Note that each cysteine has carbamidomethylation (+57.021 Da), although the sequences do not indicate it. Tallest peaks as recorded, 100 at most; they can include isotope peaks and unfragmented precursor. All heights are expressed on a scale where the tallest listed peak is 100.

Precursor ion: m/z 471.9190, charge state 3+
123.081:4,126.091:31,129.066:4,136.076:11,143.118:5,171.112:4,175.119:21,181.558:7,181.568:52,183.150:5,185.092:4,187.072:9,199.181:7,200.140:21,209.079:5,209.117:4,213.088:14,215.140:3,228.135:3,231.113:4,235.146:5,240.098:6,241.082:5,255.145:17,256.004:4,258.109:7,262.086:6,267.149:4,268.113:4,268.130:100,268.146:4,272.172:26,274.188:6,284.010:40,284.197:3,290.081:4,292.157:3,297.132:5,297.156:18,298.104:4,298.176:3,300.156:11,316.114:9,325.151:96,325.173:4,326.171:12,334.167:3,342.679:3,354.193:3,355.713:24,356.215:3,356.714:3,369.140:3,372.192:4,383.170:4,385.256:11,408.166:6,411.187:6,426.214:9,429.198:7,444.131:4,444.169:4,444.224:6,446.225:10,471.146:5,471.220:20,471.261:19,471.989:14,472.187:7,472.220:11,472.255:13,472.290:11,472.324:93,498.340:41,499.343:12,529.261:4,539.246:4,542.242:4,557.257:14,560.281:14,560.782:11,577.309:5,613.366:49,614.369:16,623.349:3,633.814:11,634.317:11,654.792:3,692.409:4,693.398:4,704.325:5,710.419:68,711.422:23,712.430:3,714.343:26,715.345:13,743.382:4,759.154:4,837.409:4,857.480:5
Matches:
- LGEEQFPDLIPR (99%)
PTMs: none
Calculated mass: 1412.7300 Da
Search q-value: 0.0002
Protein match: eIF-2-alpha kinase activator GCN1 (GCN1, P33892)
Species: Saccharomyces cerevisiae
Observed mass: 1412.735 Da
Peak annotations:
y1 +R: 175.12
y2 +P: 272.17
y3 +I: 385.26
y4 +L: 498.34
y5 +D: 613.37
y6 +P: 710.42
y6^2+: 355.71
y7 +F: 857.48
b2 +LG: 171.11
b3 +E: 300.16
b4 +E: 429.20
b5 +Q: 557.26
b6 +F: 704.33
y2-17: 255.15
y6-18: 692.41
y6-17: 693.40
b4-18: 411.19
b5-18: 539.25
a2: 143.12
a5: 529.26
internal GEE-18: 298.10
internal GEE: 316.11
internal PDL: 326.17
internal GEEQ: 444.17
y6^2+ isotope: 356.22
y4 isotope: 499.34
y5 isotope: 614.37
y6 isotope: 711.42
y6 2nd isotope: 712.43

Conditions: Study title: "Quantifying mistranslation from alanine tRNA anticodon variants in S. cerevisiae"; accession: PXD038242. Sample: Saccharomyces cerevisiae. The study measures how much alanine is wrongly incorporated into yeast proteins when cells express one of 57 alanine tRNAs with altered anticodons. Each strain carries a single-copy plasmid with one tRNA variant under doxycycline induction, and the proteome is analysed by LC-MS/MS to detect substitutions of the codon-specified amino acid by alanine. The sample: material: cells; medium: medium lacking leucine and uracil. Digestion of the proteins employed trypsin. MS/MS on Orbitrap Eclipse, fragmentation by HCD.